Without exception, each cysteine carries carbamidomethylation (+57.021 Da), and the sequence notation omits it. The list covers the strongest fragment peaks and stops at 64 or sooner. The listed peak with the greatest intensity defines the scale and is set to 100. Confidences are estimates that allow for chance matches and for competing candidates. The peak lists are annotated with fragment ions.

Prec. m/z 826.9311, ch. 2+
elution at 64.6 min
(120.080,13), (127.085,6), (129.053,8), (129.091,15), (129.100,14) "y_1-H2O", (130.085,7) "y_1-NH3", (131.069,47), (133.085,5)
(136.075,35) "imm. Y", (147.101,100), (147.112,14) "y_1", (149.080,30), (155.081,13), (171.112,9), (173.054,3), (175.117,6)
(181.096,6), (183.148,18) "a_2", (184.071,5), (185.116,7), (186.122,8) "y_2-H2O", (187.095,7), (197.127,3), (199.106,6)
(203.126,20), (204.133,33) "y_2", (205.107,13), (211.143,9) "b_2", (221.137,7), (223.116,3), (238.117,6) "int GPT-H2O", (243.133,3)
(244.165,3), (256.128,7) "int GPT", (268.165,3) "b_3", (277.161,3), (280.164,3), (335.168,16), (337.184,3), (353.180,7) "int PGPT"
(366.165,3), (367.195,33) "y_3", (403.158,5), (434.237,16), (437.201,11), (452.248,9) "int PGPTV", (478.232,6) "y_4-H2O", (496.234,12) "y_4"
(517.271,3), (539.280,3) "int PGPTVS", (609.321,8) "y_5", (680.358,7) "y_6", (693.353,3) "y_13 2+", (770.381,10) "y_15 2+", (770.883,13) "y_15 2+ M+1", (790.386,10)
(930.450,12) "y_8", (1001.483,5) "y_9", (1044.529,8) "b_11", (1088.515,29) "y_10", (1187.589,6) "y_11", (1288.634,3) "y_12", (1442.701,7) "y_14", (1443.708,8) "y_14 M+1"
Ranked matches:
#1 LPGPTVSASYALEYGK [very high]
Chemical formula: C76H117N17O24
Error: +1.2 ppm
Share of listed intensity explained: 46%
Precursor neutral mass: 1651.848 Da

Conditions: The sample originates from Sus scrofa domesticus. Experimental condition: material: heart tissue (left ventricle); treatment: control (normobaric ventilation); extract: Triton X-100 insoluble pellet (myofilaments). The proteins had been digested by trypsin. Fragmentation was carried out by HCD, with Q Exactive as the instrument.